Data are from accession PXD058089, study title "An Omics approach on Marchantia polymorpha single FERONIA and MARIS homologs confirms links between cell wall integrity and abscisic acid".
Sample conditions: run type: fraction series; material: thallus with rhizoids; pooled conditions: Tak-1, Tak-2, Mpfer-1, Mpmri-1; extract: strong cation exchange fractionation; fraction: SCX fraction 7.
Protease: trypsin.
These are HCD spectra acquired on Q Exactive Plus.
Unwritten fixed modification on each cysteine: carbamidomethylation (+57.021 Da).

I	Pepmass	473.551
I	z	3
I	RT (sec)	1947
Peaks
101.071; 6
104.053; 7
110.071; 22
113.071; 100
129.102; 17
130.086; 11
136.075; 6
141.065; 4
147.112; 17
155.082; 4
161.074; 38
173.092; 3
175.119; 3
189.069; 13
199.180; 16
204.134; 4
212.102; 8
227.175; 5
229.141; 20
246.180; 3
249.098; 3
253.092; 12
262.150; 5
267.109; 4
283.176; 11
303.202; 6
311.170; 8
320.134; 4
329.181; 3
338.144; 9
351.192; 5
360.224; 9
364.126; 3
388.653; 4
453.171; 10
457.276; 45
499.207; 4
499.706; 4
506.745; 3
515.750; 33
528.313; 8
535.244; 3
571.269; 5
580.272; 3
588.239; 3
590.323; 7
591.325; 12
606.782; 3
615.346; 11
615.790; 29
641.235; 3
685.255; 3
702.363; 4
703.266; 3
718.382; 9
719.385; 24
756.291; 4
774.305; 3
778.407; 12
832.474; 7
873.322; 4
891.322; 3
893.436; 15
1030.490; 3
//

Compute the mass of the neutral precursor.
Computed: 1417.631 Da. Method: (m/z − 1.00728) × 3.

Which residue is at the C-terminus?
Lysine, i.e. K.

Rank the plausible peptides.
GMAEHDYSAPGGVK (confident, 99%)

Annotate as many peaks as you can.
457.276 y5, 161.074 a2, 515.750 y10 2+, 615.790 y12 2+, 110.071 Imm-H, 229.141 y5 2+, 129.102 y1-H2O, 147.112 y1, 893.436 y9, 189.069 b2, 778.407 y8, 253.092 internal HD, 615.346 y7, 130.086 y1-NH3, 453.171 internal AEHD, 338.144 internal AEH, 360.224 y4, 311.170 internal PGGV, 528.313 y6, 212.102 internal PGG, 104.053 Imm-M, 136.075 Imm-Y, 303.202 y3, 571.269 y11-H2O 2+, 873.322 b8-H2O, 320.134 internal AEH-H2O, 267.109 internal EH, 155.082 internal PG, 891.322 b8, 580.272 y11 2+, 249.098 internal EH-H2O, 641.235 b6, 1030.490 y10, 506.745 y10-H2O 2+, 606.782 y12-H2O 2+, 246.180 y2

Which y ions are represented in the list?
y1, y2, y3, y4, y5, y6, y7, y8, y9, y10, y11 and y12.

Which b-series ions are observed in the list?
b2, b6 and b8.

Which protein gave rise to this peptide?
Lipoxygenase (AXG93_2507s1220, A0A176W5K5), residues 732 to 745.

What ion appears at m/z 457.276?
m/z 457.276 = y5; the last 5 residues (PGGVK), charge 1+.